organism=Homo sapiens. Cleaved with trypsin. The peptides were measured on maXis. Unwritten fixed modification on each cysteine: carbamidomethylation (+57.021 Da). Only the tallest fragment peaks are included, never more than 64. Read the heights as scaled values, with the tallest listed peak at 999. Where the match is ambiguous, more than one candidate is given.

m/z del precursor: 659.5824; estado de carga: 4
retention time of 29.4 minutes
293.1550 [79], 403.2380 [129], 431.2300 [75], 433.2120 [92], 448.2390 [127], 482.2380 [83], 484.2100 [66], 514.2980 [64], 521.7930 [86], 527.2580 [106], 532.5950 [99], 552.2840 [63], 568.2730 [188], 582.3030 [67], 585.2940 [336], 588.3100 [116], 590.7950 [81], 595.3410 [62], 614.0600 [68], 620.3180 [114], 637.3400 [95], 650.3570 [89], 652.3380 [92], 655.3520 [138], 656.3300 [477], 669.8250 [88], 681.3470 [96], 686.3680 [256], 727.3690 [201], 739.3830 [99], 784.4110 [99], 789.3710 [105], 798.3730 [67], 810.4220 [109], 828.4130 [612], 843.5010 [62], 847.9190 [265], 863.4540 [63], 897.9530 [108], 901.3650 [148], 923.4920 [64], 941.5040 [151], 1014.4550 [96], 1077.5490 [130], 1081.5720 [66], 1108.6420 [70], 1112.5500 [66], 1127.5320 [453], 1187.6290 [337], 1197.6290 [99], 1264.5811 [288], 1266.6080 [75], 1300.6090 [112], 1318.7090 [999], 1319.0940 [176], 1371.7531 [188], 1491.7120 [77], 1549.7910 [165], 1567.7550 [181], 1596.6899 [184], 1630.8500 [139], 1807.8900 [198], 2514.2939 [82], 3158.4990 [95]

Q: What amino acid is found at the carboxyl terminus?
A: Arginine, written R.

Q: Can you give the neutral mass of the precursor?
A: 2634.300 Da [(m/z − 1.00728) × 4].

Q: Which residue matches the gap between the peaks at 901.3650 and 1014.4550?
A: Observed difference: 113.0900. Matching residue: leucine or isoleucine (L/I). Residue mass: 113.0841.

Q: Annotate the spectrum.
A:
y7: 828.4130
y5: 656.3300
b11: 1127.5320
y10: 1187.6290
y4: 585.2940
b12: 1264.5811
b16++: 847.9190
y12++: 686.3680
y6: 727.3690
b17: 1807.8900
y4-NH3: 568.2730
y8: 941.5040
b9: 901.3650
y3: 448.2390
b15-H2O++: 789.3710
b15+++: 532.5950
b10: 1014.4550
y4++: 293.1550
internal-PSFV: 431.2300
b15++: 798.3730
y8-H2O: 923.4920

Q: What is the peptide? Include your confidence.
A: PGSHFCGGTLIHPSFVLTAAHCLR (prob. 99%)

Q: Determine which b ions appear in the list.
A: b9, b10, b11, b12, b15, b16 and b17.